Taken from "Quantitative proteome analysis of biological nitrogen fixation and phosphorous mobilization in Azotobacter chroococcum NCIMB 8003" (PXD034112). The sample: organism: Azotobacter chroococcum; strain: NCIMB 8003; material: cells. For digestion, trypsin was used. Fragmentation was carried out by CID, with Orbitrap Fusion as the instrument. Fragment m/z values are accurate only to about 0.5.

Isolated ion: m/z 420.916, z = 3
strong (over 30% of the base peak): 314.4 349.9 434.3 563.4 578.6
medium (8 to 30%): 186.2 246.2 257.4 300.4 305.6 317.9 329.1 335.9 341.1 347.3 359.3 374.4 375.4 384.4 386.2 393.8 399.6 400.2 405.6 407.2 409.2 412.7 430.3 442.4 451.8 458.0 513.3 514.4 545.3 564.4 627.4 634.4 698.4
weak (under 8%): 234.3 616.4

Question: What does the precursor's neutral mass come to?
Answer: Computed: 1259.726 Da. Method: (m/z − 1.00728) × 3.

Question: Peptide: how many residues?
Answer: Residues: 12.

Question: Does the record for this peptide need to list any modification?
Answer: Negative.

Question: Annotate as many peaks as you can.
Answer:
- y2 +KS, 234.3
- y3 +L, 347.3
- y4 +S, 434.3
- y5 +E, 563.4
- y6 +A, 634.4
- y6²⁺, 317.9
- y7²⁺ +L, 374.4
- b2 +GK, 186.2
- b6, 627.4
- b6²⁺, 314.4
- b7 +A, 698.4
- b7²⁺, 349.9
- b9²⁺ +ES, 458.0
- b11²⁺ +LK, 578.6
- y5-H2O, 545.3
- y6-H2O, 616.4
- b4 or b11³⁺, 386.2
- b5 or b10²⁺, 514.4
- y5 13C, 564.4

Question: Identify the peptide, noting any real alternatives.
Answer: {"GKLSQLAESLKS": "very strong"}

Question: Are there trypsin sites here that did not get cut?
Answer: 2, located after K2 and K11.

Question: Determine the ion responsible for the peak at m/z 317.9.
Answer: The signal at m/z 317.9 is annotated y6²⁺: the last 6 residues (AESLKS), charge 2+.

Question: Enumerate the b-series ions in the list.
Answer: b2, b6, b7, b9 and b11.